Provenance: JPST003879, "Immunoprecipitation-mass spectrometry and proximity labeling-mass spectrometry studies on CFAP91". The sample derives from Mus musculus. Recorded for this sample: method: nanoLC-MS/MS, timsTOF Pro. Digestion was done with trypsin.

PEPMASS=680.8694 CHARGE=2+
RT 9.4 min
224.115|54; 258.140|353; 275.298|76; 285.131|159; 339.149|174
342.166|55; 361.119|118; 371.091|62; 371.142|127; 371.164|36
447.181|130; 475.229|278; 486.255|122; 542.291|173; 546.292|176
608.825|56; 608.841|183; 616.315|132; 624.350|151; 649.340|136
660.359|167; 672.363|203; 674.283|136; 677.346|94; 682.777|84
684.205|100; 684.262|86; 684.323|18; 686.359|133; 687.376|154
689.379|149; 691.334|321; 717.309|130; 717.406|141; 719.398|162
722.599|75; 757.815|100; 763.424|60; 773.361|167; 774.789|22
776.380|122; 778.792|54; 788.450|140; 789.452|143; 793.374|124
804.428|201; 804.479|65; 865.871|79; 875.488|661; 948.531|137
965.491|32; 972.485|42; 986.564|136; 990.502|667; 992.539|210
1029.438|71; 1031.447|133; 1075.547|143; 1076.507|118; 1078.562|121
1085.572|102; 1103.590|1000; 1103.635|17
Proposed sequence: [Carbamidomethyl]-SLLDASEEAIKK
Estimated probability: 80%
Observed mass: 1359.724 Da
Identified fragments:
b2: 258.140
b4: 486.255
y11++: 608.841
parent-NH3++: 672.363
y6: 717.406
b7: 773.361
y7: 804.428
y8: 875.488
y9-H2O: 972.485
y9: 990.502
y10-H2O: 1085.572
y10: 1103.590